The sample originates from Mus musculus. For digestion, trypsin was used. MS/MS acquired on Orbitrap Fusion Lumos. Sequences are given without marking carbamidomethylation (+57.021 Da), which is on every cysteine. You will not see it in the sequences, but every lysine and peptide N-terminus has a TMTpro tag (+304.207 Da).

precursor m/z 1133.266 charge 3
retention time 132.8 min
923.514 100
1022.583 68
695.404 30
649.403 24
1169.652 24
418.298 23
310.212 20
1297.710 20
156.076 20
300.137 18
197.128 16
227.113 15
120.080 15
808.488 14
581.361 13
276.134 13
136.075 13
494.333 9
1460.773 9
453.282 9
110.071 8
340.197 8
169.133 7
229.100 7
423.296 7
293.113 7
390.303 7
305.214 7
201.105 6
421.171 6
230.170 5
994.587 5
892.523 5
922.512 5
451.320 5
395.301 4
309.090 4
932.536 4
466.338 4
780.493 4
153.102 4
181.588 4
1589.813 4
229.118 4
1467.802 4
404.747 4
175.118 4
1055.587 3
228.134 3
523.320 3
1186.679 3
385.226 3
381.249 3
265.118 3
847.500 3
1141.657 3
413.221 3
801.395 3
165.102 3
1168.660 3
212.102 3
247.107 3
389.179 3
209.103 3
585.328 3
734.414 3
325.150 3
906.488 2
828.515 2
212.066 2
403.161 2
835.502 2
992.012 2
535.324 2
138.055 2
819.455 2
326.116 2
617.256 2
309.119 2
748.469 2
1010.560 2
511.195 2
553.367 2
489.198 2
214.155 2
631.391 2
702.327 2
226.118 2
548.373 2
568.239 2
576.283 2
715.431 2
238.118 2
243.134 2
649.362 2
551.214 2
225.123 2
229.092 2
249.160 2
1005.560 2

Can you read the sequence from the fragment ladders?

Taking the precursor at m/z 1133.266 with its charge of 3+, we get a neutral mass of 3396.776 Da.

With water plus a proton (19.018) as the starting point, the y ladder from the C-terminus reads:
y1 156.076: +137.058 = H
y2 227.113: +71.037 = A
y3 340.197: +113.084 = L/I
y4 453.282: +113.085 = L/I
y6 649.403: +196.121 = possibly P + V (order not shown)
y7 748.469: +99.066 = V
y8 835.502: +87.033 = S
y9 892.523: +57.021 = G
y10 1055.587: +163.064 = Y
y11 1168.660: +113.073 = L/I
y? 1467.802: +299.142 = an unresolved gap
Taking the last y ion from MH+ leaves 1929.98 = an unresolved gap

The b-ion series, read from the N-terminus, with a start of 1.007 (one proton):
b1 418.298: +417.291 = L/I with the terminal +304.21
b2 581.361: +163.063 = Y
b3 695.404: +114.043 = N
b4 808.488: +113.084 = L/I
b5 923.514: +115.026 = D
b6 1022.583: +99.069 = V
b7 1169.652: +147.069 = F
b8 1297.710: +128.058 = Q
b9 1460.773: +163.063 = Y
b10 1589.813: +129.040 = E

Given the precursor mass, the b ion at 1589.813 and the y ion at 1467.802 break bonds that are 341.18 apart: an unresolved gap

These singly charged ions give only part of the sequence: LYNLDVFQYE{341.18}{299.142}LYGSV{196.121}LLAH. L = Leu or Ile.

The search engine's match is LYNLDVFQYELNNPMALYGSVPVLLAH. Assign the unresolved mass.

The gap of 341.18 is LNN, calculated 341.170.
The gap of 299.142 is PMA, calculated 299.130.
The gap of 196.121 is PV, calculated 196.121.
Calculated mass 3396.775 Da; observed 3396.776 Da.

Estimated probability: 99%
Labelled peaks: 156.076: y1+ +H, 227.113: y2+ +A, 340.197: y3+ +L, 453.282: y4+ +L, 649.403: y6+ +PV, 748.469: y7+ +V, 835.502: y8+ +S, 892.523: y9+ +G, 1055.587: y10+ +Y, 1168.660: y11+ +L, 1467.802: y14+ +PMA, 418.298: b1+ +L, 581.361: b2+ +Y, 695.404: b3+ +N, 808.488: b4+ +L, 923.514: b5+ +D, 1022.583: b6+ +V, 1169.652: b7+ +F, 1297.710: b8+ +Q, 1460.773: b9+ +Y, 1589.813: b10+ +E, 209.103: y2-H2O+, 906.488: b5-NH3+, 1005.560: b6-NH3+, 390.303: a1+, 553.367: a2+, 780.493: a4+, 994.587: a6+, 1141.657: a7+, 169.133: VP-CO internal, 197.128: VP internal, 201.105: PM-CO internal, 212.102: NP internal, 225.123: EL-H2O internal, 228.134: NL internal, 229.092: NN internal, 229.100: PM internal, 229.118: LD internal, 243.134: EL internal, 265.118: YE-CO internal, 276.134: FQ internal, 293.113: YE internal, 300.137: PMA internal, 310.212: PVL internal, 403.161: QYE-H2O internal, 413.221: PMAL internal, 421.171: QYE internal, 423.296: PVLL internal, 494.333: PVLLA internal, 568.239: FQYE internal, 576.283: PMALY internal, 110.071: immonium H, 120.080: immonium F, 136.075: immonium Y, 305.214: tag ion